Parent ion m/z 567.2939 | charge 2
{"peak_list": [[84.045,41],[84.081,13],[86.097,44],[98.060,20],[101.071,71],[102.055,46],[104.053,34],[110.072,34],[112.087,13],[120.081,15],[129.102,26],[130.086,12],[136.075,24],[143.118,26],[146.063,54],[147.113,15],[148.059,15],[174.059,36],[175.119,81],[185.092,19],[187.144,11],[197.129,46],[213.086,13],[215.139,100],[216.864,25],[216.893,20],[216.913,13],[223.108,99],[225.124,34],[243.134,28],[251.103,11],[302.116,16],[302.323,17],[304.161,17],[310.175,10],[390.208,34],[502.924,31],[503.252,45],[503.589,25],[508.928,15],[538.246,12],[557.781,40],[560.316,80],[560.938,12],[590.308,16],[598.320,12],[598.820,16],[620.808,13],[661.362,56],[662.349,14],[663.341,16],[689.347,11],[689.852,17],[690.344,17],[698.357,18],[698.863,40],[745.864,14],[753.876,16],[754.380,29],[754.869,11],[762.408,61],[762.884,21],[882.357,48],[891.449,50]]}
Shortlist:
1. ELETTGINTR	firm
Modifications: none; Precursor mass error: +0.7 ppm; Bonds covered: 6 of 9; Source protein: Protein 21.1 (QR46_0905, A0A132NZG9); Position in protein: 528-537; Protein's organism: Giardia duodenalis; Measured neutral mass: 1132.573 Da; Order not fixed by the main ion series: E1-L2, G6-I7, N8-T9
Peaks accounted for: 175.119 (y(1) +R), 390.208 (y(3) +NT), 560.316 (y(5) +GI), 661.362 (y(6) +T), 762.408 (y(7) +T), 891.449 (y(8) +E), 243.134 (b(2) +EL), 225.124 (b(2)-H2O), 102.055 (a(1)), 215.139 (a(2)), 84.045 (imm(E-H2O)), 86.097 (imm(L/I)), 112.087 (imm(R-NH3))

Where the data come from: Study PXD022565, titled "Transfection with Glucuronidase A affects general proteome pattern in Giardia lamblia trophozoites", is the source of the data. The biological material was derived from Giardia duodenalis assemblage B. Proteolytic enzyme: trypsin. Fragmentation by HCD; spectra measured on Q Exactive HF.